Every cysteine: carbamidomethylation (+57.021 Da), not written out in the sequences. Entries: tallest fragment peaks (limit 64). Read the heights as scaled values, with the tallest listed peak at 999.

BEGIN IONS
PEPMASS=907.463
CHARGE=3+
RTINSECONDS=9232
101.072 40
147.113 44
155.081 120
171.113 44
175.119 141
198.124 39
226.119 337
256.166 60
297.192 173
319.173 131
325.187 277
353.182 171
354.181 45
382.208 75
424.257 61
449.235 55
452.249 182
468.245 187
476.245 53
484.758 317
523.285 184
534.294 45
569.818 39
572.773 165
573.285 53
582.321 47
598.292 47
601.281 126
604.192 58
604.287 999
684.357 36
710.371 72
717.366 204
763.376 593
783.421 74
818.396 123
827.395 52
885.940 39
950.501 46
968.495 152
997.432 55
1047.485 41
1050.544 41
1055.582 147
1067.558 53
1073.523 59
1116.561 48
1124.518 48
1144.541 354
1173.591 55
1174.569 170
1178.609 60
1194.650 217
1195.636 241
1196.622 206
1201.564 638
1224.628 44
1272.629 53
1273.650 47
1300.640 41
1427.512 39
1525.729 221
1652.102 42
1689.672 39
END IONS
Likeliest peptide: PTVSTPTVNAVQPGAVGPSNELPGMSGR
Probability correct: 0.90
PTMs: none | Explained intensity: 66% | Bond coverage: 13 of 27 | Residues whose order the peaks leave open: P1-T7, N9-A10, P13-A15, S19-E21, P23-M25, S26-G27
Ion assignments:
604.287 → y6
1201.564 → y12
763.376 → y16(2+)
1144.541 → y11
226.119 → QP internal
325.187 → VQP internal
1195.636 → b12
1525.729 → y16
717.366 → y7
468.245 → b5-18
572.773 → y11(2+)
968.495 → b10
175.119 → y1
319.173 → y3
601.281 → y12(2+)
818.396 → y17-18(2+)
155.081 → PG internal
382.208 → VQPG internal
783.421 → b8
1178.609 → b12-17
1067.558 → b11
827.395 → y17(2+)
582.321 → PTVNAV internal
950.501 → b10-18
171.113 → a2
1047.485 → y10
1300.640 → y13
1050.544 → b11-17
101.072 → immonium Q
198.124 → QP-28 internal
684.357 → b7

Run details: Sampled organism(s): Homo sapiens. Sample conditions: material: colorectal tissue, microdissected cells (FFPE); clinical group: adenoma. Enzyme used for proteolysis: trypsin. The method of fragmentation was HCD.